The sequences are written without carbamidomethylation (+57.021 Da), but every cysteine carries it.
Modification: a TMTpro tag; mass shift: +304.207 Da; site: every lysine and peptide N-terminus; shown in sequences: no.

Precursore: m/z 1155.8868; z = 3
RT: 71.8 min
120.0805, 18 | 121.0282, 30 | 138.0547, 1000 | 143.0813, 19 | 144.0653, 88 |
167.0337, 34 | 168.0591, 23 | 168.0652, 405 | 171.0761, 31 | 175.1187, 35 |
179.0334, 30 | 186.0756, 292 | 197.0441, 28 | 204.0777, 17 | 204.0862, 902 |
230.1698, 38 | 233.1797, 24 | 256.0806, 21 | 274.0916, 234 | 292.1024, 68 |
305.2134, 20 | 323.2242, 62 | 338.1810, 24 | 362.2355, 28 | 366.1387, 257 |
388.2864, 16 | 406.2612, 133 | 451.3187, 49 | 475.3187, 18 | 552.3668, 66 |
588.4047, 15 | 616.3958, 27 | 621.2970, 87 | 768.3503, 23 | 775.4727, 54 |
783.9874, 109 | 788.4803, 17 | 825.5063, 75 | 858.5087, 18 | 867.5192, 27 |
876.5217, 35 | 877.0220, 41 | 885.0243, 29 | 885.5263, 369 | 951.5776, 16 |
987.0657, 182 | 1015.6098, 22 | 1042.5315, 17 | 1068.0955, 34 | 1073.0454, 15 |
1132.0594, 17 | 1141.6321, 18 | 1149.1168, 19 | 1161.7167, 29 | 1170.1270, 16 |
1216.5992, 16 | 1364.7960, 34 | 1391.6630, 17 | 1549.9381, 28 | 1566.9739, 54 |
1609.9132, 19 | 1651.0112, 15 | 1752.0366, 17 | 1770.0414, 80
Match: TPLTANITK with an N-glycan of about 1899 Da, composition not settled (0.90)
Neutral mass: 3464.639 Da
Marked peaks:
451.3187 y1
552.3668 y2
951.5776 y6
1161.7167 y8
406.2612 b1
616.3958 b3
788.4803 b5
1015.6098 b7
475.3187 a2
588.4047 a3
138.0547 HexNAc fragment
144.0653 HexNAc fragment
168.0652 HexNAc-2H2O
186.0756 HexNAc-H2O
204.0862 HexNAc
366.1387 HexHexNAc
783.9874 Y0++
885.5263 Y1++
987.0657 Y2++
1068.0955 Y3++
1149.1168 Y4++
1566.9739 Y0
1770.0414 Y1
305.2134 tag ion

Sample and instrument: The material is from Homo sapiens. The peptides come from proteins digested with trypsin. Fragmentation: HCD; instrument: Orbitrap Exploris 480.